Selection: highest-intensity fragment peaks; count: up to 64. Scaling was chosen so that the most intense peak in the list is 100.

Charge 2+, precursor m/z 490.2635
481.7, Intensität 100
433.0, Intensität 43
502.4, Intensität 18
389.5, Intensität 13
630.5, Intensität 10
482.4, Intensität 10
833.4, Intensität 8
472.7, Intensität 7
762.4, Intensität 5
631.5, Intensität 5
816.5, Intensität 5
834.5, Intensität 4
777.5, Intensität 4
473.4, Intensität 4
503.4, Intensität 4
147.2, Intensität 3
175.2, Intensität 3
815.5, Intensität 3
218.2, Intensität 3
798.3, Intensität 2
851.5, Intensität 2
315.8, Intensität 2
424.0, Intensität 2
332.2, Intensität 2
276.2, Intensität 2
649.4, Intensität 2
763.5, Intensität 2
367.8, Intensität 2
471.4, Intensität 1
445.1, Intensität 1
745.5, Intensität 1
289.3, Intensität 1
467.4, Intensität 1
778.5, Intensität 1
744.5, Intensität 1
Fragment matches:
mz,ion
481.7,precursor-H2O²⁺
433.0,y8²⁺
502.4,y5
389.5,y7²⁺
630.5,y6
833.4,b8
762.4,b7
631.5,y6 iso1
816.5,b8-NH3
834.5,b8 iso1
777.5,y7
503.4,y5 iso1
147.2,y1
175.2,a2
815.5,b8-H2O
218.2,y2
315.8,y6²⁺
649.4,b6
763.5,b7 iso1
778.5,y7 iso1
First choice: DSFKGNIAK [firm, 99%]
Modified residues: none
Elemental formula: C43H70N12O14
Explained intensity: 85%
Backbone bonds with an ion: 7 of 8
Measured neutral mass: 978.512 Da
Order not shown by the fragments: G5-N6

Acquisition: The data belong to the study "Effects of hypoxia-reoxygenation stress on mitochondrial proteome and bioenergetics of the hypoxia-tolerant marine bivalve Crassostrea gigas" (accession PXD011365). The biological material was derived from Magallana gigas. The study asks how hypoxia-reoxygenation stress changes mitochondrial function and the mitochondrial proteome and phosphoproteome of the hypoxia-tolerant Pacific oyster. Gill mitochondria from oysters exposed to normoxia (control), 24 h hypoxia, or hypoxia followed by 1 h reoxygenation were analysed. Total mitochondrial proteome (n=3 per condition) and phosphoprotein-enriched fractions (n=5 per condition) were measured. Experimental condition: material: gill mitochondria. For digestion, trypsin was used. The fragmentation method was CID. Fragment m/z values are accurate only to about 0.5.